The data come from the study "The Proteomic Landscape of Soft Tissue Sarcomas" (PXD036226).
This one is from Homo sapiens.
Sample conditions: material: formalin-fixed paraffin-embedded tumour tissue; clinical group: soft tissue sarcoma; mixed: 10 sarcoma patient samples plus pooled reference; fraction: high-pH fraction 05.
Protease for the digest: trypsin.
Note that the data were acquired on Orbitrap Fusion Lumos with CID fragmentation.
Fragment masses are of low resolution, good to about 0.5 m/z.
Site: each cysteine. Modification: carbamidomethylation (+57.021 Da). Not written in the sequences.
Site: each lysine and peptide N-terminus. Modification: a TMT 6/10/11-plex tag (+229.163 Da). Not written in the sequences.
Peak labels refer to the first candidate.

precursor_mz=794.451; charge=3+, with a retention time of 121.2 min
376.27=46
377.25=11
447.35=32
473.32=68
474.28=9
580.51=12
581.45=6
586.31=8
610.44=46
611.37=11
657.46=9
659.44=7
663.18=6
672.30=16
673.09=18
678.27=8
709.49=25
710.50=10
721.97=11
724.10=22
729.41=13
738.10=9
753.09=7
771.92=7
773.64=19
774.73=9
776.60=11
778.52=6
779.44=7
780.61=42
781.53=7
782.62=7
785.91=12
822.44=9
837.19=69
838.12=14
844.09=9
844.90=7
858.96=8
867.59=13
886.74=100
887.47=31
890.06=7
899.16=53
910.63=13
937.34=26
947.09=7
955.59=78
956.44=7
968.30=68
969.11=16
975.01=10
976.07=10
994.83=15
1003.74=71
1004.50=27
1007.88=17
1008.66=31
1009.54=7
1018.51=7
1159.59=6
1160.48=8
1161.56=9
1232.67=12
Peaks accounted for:
- 376.27: y1 +K
- 447.35: y2 +A
- 610.44: y3 +Y
- 709.49: y4 +V
- 822.44: y5 +I
- 1161.56: b8
- 1232.67: b9 +A
- 724.10: b11 2+ +DV
- 780.61: b12 2+ +L
- 837.19: b13 2+ +I
- 886.74: b14 2+ +V
- 968.30: b15 2+ +Y
- 1003.74: b16 2+ +A
- 1018.51: a7
- 611.37: y3 M+1
- 710.50: y4 M+1
Interpretation: FWITN(deam)GPDADVLIVYAK
How sure: likely, 70%
Could also be: none in contention
Neutral mass: 2380.331 Da